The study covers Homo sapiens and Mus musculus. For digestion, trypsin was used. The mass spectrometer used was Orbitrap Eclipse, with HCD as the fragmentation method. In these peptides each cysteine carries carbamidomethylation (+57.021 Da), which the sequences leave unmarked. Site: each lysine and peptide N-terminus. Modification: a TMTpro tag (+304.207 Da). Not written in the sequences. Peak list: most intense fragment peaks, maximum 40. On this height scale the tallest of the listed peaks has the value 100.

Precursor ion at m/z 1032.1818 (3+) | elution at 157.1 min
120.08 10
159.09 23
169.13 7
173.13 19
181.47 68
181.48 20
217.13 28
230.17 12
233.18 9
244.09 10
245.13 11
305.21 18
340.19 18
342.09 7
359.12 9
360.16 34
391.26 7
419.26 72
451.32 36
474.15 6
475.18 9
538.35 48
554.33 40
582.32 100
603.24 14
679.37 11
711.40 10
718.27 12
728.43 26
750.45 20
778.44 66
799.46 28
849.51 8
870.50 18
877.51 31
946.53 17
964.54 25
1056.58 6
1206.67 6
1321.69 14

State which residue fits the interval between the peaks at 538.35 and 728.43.
The difference is 190.08, which corresponds to tryptophan (W) with oxidation to kynurenine, residue mass 190.07.

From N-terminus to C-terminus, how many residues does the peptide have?
Its length is 21 residues.

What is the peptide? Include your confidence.
NYPVVSIEDPFDQDDWAAW(+3.99)SK (90%)

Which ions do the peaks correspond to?
y1 +K (451.32); y2 +S (538.35); y3 +W(+3.99) (728.43); y4 +A (799.46); y5 +A (870.50); y6 +W (1056.58); b1 +N (419.26); b2 +Y (582.32); b3 +P (679.37); b4 +V (778.44); b5 +V (877.51); b6 +S (964.54); b8 +IE (1206.67); b9 +D (1321.69); y3-NH3 (711.40); b6-H2O (946.53); a1 (391.26); a2 (554.33); a4 (750.45); a5 (849.51); internal-PF-CO (217.13); internal-DQ (244.09); internal-PF (245.13); internal-DQD (359.12); internal-DPF (360.16); internal-DQDD (474.15); internal-DPFD (475.18); internal-PFDQD (603.24); internal-PFDQDD (718.27); F immonium (120.08); W immonium (159.09); cleaved tag (305.21)

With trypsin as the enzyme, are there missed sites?
It has none.

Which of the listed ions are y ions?
y1, y2, y3, y4, y5 and y6.

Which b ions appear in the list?
b1, b2, b3, b4, b5, b6, b8 and b9.